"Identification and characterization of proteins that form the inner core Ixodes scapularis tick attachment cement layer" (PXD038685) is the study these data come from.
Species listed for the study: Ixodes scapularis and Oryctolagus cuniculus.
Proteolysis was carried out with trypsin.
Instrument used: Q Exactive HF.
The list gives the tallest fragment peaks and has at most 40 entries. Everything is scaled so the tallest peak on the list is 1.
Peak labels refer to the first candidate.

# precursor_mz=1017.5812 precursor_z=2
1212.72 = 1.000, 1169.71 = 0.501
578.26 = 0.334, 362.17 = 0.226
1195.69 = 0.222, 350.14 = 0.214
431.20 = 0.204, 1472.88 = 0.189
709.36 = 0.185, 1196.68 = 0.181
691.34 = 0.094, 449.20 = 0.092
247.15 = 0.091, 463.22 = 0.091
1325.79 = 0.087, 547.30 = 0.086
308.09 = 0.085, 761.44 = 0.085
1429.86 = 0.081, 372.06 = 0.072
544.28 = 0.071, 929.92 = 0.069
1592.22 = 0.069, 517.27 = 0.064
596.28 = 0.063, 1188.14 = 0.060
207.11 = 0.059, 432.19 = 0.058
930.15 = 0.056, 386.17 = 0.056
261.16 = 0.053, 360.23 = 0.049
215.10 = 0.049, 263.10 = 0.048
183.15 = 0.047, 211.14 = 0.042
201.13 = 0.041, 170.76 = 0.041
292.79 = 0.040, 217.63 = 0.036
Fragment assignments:
mz,ion
183.15,int(LP-CO)
201.13,b2
211.14,int(LP)
215.10,int(DV)
247.15,int(VF)
261.16,int(FL)
263.10,int(FD)
350.14,int(SFD)
360.23,int(VFL)
362.17,int(FDV)
463.22,b4
544.28,b5-H2O
547.30,y4
691.34,b6-H2O
709.36,b6
761.44,y6
1195.69,y10-NH3
1212.72,y10
1325.79,y11
1472.88,y12
Call: ISFDVFLPILQTISK(carb)NR (prob. 0.40) / something else (prob. 0.60)
Precursor neutral mass: 2033.148 Da